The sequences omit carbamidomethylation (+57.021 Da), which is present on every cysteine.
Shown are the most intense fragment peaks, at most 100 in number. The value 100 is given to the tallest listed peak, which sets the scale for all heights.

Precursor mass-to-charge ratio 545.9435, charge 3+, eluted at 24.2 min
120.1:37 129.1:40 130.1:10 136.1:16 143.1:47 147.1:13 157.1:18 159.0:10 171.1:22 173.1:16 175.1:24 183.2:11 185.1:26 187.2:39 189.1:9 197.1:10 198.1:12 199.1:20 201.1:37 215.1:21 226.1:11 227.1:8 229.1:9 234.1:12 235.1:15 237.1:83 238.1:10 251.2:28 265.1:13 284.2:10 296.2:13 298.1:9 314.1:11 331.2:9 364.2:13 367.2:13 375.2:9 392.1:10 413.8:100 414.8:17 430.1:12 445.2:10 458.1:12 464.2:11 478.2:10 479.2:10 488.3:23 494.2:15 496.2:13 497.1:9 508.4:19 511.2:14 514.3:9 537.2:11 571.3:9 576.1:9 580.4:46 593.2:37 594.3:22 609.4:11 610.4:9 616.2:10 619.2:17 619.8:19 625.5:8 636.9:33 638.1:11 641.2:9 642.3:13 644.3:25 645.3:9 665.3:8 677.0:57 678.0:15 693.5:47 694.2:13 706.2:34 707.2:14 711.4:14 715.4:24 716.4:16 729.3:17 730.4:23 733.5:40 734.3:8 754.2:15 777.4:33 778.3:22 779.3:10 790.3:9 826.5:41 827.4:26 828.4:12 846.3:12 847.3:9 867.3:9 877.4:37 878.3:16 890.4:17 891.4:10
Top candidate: AVIDFDEMAGGLNKR
Conf.: 0.99
Modifications: none | Elemental formula: C70H114N20O23S | Error: +0.0 ppm | Intensity explained: 16% | Backbone bonds with an ion: 6 of 14 | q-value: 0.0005 | Protein's organism: Drosophila melanogaster | Precursor neutral mass: 1634.809 Da | Residues the ladder does not order: A1-V2, D4-E7, G10-K14
Interpreted peaks:
y1 +R: 175.1
y6: 644.3
y7 +A: 715.4
y8 +M: 846.3
y12 2+: 677.0
y13 2+ +I: 733.5
b2 +AV: 171.1
b3 +I: 284.2
b7: 790.3
a2: 143.1
imm F: 120.1
y6 iso1: 645.3

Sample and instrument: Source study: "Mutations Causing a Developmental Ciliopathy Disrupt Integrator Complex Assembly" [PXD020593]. Species in the dataset: Drosophila melanogaster and Homo sapiens. Sample details: strain: S2. Protease used: trypsin. Tandem mass spectra were obtained on Orbitrap Fusion. Fragment masses are of low resolution, good to about 0.5 m/z.